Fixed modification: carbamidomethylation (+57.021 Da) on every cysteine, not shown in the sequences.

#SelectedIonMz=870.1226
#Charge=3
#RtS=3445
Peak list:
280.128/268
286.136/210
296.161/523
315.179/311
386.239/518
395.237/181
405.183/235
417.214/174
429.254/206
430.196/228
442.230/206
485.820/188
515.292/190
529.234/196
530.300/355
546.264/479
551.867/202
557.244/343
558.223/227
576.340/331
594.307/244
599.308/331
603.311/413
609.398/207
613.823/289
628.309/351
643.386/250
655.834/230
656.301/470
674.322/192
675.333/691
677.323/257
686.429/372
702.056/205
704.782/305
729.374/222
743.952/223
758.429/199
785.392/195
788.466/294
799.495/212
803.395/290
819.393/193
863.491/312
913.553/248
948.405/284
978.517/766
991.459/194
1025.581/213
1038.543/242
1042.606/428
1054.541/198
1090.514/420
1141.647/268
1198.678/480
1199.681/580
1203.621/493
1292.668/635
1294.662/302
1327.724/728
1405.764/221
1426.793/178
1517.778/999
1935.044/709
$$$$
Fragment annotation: 576.340 is y6, 863.491 is y9 +SSI, 978.517 is y10 +D, 1292.668 is y14, 1405.764 is y15 +L, 1935.044 is y20, 674.322 is b6, 991.459 is b9 +PYG, 1090.514 is b10 +V, 1203.621 is b11 +L, 1517.778 is b15, 557.244 is b5-H2O, 558.223 is b5-NH3, 656.301 is b6-H2O, 417.214 is internal VPYG, 530.300 is internal PYGVL, 643.386 is internal PYGVLL
Best candidate: QLMSDVPYGVLLSGGLDSSITSAVAK (fairly high)
PTMs: none
Formula: C114H190N28O39S
Mass error: -0.2 ppm
Bond coverage: 9 of 25
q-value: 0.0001
Measured neutral mass: 2607.346 Da

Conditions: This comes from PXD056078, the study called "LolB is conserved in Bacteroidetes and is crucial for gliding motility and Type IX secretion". Organism: Flavobacterium johnsoniae. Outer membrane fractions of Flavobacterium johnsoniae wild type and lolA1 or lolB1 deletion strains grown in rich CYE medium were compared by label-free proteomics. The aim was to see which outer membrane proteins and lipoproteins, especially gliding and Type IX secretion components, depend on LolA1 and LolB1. The digest was prepared with trypsin. Analysis was carried out on timsTOF Pro.